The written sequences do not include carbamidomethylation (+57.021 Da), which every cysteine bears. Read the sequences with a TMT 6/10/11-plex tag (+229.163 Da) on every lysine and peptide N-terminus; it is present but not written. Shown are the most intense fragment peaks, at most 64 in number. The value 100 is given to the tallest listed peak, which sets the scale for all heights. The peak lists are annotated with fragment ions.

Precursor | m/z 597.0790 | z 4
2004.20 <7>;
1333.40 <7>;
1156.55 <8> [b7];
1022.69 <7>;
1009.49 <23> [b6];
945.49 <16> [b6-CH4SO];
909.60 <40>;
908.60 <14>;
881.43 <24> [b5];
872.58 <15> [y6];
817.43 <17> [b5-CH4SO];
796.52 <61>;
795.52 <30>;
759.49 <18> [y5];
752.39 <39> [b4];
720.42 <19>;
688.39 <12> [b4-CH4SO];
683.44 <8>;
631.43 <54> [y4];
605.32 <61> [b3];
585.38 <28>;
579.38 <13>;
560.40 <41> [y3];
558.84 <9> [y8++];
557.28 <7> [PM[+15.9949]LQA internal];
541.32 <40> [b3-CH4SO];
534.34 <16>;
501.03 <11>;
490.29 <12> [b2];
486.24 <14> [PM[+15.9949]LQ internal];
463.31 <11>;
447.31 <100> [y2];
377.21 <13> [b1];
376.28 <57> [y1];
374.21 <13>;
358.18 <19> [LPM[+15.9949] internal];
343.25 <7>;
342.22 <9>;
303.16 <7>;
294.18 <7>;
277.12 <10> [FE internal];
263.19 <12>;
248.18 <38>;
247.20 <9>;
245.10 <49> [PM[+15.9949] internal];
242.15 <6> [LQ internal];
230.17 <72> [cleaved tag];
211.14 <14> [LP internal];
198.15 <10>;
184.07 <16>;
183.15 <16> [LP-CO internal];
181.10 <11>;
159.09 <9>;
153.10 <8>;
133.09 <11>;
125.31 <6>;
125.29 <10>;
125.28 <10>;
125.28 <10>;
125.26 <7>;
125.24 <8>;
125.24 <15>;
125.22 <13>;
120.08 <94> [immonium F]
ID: M[+15.9949]LDFEQFLPM[+15.9949]LQAIAK
Probability: 99%
Also possible: none
Molecular formula: C104[13C]8H179N21[15N]2O29S2 | Calculated mass: 2384.2890 Da | Matched intensity: 62% | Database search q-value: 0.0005 | From protein: Zgc:153867 (zgc:153867, A0A8C5BDZ9)

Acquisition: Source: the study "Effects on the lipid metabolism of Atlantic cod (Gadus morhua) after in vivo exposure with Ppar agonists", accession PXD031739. The sample was taken from Gadus morhua. Sample conditions: material: liver. enzyme=trypsin. Spectra from Q Exactive, fragmentation method HCD.